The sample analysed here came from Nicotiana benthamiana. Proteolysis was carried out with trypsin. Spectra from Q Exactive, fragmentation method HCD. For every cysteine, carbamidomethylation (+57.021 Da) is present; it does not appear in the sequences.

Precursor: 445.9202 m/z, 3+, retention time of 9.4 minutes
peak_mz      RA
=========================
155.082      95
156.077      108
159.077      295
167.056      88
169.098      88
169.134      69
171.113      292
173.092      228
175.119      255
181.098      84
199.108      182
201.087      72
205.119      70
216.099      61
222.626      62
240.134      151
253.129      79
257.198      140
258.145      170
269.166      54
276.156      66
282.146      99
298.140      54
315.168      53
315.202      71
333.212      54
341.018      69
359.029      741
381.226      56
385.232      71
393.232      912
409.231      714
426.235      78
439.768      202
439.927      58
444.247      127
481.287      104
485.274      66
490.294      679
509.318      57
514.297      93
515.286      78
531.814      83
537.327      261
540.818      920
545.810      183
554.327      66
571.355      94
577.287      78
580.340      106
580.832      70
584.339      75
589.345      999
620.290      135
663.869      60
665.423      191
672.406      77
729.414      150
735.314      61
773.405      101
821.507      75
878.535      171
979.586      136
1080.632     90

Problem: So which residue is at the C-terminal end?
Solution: R = arginine.

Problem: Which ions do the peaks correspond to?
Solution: {"175.119": "y1 +R", "409.231": "y3 +PH", "205.119": "y3^2+", "537.327": "y4 +K", "269.166": "y4^2+", "665.423": "y5 +K", "333.212": "y5^2+", "821.507": "y7 +GV", "878.535": "y8 +G", "439.768": "y8^2+", "979.586": "y9 +T", "490.294": "y9^2+", "1080.632": "y10 +T", "540.818": "y10^2+", "589.345": "y11^2+ +P", "393.232": "y11^3+", "159.077": "b2 +SA", "481.287": "y9-H2O^2+", "531.814": "y10-H2O^2+", "580.340": "y11-H2O^2+", "580.832": "y11-NH3^2+", "169.098": "int. AP", "171.113": "int. PT-CO", "181.098": "int. PT-H2O", "199.108": "int. PT", "216.099": "int. TGG", "257.198": "int. KK", "315.168": "int. TGGV"}

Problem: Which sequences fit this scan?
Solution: SAPTTGGVKKPHR
Assignment confidence: 0.99